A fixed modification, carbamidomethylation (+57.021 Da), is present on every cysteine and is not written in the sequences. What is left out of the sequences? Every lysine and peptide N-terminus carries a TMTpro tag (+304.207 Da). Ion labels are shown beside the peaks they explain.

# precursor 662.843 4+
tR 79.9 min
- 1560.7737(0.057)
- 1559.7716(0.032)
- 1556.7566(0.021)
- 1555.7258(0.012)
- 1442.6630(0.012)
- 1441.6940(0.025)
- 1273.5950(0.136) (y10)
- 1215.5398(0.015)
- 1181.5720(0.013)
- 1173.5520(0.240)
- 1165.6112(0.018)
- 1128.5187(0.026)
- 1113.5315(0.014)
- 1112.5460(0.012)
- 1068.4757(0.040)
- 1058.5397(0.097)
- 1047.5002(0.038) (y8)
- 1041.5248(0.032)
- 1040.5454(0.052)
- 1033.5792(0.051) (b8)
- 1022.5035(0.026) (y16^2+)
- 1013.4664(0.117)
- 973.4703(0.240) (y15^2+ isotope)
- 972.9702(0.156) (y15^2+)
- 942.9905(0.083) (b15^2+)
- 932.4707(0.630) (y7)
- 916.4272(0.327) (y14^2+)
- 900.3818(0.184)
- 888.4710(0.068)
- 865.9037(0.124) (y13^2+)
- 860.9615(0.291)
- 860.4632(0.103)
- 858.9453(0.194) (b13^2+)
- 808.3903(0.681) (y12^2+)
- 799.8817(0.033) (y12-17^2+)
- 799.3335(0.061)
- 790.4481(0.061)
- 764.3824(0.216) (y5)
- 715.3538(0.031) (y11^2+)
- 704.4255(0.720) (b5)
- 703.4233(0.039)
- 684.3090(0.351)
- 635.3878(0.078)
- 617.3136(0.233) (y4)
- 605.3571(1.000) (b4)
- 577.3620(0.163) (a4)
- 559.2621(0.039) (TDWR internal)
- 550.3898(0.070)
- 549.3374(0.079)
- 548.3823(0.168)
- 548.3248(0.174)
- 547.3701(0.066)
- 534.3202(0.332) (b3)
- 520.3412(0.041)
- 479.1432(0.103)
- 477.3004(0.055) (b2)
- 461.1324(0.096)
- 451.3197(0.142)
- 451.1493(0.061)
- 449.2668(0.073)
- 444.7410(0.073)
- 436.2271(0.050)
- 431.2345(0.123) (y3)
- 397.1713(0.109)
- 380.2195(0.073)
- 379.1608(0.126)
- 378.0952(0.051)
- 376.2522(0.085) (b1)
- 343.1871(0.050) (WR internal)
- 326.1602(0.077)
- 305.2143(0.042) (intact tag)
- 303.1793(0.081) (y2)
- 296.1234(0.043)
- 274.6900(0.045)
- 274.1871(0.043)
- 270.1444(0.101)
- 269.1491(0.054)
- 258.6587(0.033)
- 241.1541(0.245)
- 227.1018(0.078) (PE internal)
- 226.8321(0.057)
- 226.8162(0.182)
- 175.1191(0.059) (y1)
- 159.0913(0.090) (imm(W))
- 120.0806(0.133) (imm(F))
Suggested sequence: ATGAVITDWRPEDPAFWQQR (confident)
Modifications: only the fixed ones | Theoretical neutral mass: 2647.3468 Da | Backbone bonds with an ion: 17 of 19 | Precursor neutral mass: 2647.343 Da | Residues whose order the peaks leave open: P11-E12, P14-A15

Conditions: The peptides come from proteins digested with trypsin. Acquired on Orbitrap Fusion Lumos.